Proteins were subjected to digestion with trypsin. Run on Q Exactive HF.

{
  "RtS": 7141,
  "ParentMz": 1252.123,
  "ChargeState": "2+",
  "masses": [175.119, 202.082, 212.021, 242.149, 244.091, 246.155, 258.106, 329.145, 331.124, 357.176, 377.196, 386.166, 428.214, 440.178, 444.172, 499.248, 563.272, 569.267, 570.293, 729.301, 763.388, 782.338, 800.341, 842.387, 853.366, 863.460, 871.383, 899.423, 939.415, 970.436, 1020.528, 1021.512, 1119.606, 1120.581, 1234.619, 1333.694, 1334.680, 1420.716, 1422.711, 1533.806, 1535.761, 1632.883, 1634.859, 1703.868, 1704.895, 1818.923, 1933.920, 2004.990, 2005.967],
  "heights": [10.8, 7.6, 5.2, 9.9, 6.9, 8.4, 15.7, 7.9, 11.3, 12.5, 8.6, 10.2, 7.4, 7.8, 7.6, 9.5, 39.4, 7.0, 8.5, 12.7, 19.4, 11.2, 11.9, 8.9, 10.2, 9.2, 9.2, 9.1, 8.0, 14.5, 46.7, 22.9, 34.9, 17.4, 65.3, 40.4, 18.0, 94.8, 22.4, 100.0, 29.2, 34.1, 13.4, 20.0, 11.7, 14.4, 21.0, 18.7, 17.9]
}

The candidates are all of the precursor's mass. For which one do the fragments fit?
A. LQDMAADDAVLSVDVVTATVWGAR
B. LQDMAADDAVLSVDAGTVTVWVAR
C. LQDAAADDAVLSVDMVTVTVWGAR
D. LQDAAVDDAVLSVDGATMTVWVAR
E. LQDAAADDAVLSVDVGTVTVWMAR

E - LQDAAADDAVLSVDVGTVTVWMAR. Matched b and y ion counts: 4 for A, 4 for B, 18 for C, 8 for D and 22 for E.

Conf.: 99%
Fragment ions: {"y1": 175.119, "b2": 242.149, "int QD": 244.091, "y2": 246.155, "int DAA": 258.106, "int DAAA": 329.145, "b3": 357.176, "y3": 377.196, "int QDAA": 386.166, "b4": 428.214, "b5": 499.248, "y4": 563.272, "b6": 570.293, "y6": 763.388, "b8-H2O": 782.338, "b8": 800.341, "b9-H2O": 853.366, "b9": 871.383, "b10": 970.436, "y9": 1020.528, "y10": 1119.606, "y11": 1234.619, "y12": 1333.694, "y13": 1420.716, "y14": 1533.806, "y15": 1632.883, "y17": 1818.923, "y19": 2004.990}